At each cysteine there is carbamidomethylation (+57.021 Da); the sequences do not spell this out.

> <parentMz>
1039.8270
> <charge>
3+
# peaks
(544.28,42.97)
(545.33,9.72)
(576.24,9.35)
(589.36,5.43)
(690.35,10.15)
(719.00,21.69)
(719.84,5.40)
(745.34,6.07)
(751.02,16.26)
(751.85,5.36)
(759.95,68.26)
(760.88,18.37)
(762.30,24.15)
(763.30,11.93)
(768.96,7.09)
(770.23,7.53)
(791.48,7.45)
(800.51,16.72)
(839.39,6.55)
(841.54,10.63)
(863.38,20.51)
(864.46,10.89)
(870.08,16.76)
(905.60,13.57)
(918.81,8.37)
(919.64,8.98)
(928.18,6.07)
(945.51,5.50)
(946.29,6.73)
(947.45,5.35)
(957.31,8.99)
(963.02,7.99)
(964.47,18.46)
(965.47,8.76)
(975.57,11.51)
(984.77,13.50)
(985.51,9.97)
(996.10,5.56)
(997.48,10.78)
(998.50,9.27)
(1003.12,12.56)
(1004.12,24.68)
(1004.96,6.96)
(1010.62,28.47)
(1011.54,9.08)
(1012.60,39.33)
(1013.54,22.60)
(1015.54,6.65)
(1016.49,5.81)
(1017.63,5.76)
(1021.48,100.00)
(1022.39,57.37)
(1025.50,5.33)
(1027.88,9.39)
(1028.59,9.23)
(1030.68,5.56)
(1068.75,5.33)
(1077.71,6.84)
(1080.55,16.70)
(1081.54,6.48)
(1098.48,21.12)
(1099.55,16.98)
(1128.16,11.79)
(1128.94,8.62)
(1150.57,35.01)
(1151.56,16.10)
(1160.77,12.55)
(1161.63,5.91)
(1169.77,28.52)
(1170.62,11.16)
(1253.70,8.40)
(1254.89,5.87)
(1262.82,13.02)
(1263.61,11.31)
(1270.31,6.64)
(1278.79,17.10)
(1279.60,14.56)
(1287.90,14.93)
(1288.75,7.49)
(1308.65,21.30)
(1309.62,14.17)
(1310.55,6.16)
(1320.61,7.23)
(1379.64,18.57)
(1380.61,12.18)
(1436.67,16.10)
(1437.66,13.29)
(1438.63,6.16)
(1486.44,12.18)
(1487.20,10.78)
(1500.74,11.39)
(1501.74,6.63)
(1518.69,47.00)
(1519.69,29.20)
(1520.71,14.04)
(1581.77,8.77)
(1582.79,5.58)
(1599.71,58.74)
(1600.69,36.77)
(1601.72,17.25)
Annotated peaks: 759.95 -> y13^2+; 1599.71 -> b15; 1518.69 -> y13; 544.28 -> y4; 1600.69 -> b15 isotope; 1150.57 -> y9; 1519.69 -> y13 isotope; 1169.77 -> b23-H2O^2+; 1010.62 -> y18^2+; 762.30 -> y5; 719.00 -> b14^2+; 1308.65 -> b12; 1098.48 -> b10; 863.38 -> y6; 1379.64 -> b13; 964.47 -> y7; 1278.79 -> b24-H2O^2+; 1099.55 -> b10 isotope; 870.08 -> y15^2+; 800.51 -> b15^2+; 1151.56 -> y9 isotope; 1436.67 -> b14; 1287.90 -> b24^2+; 1309.62 -> b12 isotope; 905.60 -> y16^2+; 984.77 -> b19^2+; 1437.66 -> b14 isotope; 1486.44 -> b27^2+; 1380.61 -> b13 isotope; 763.30 -> y5 isotope; 1128.16 -> b22^2+; 975.57 -> b19-H2O^2+; 1500.74 -> y13-H2O; 1263.61 -> y10; 864.46 -> y6 isotope; 997.48 -> b9; 841.54 -> y14^2+; 545.33 -> y4 isotope; 1581.77 -> b15-H2O; 965.47 -> y7 isotope; 791.48 -> b15-H2O^2+; 1320.61 -> y11; 1077.71 -> b21^2+; 839.39 -> b7; 745.34 -> y5-NH3; 1582.79 -> b15-H2O isotope
Peptide matches:
* CPGFLTYGTTPIAGYPTGIDATTW[Dioxidation]PNWK, probability 80%
* CPGFLTYGTTPIAGYPTGIDATTWPNW[Dioxidation]K, probability 10%
Localization is not certain.
Source protein: Vegetative cell wall protein gp1 (GP1, Q9FPQ6); Organism: Chlamydomonas reinhardtii; Neutral mass: 3116.459 Da

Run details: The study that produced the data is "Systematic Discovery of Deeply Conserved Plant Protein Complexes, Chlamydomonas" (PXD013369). Source organism: Chlamydomonas reinhardtii. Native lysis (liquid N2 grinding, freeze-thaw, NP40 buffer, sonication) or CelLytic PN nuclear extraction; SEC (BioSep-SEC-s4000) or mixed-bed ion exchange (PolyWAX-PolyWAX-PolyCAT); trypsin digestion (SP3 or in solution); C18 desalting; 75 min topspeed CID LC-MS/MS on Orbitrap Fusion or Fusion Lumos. Sample conditions: run type: fraction series; strain: UTEX 2337 (cell wall-less); material: whole cells; extract: nuclear extract (CelLytic PN kit); method: size exclusion fractionation (BioSep-SEC-s4000), Orbitrap Fusion; fraction: 14. Proteolysis: trypsin. Fragments were measured at unit resolution, so match them within 0.5 m/z.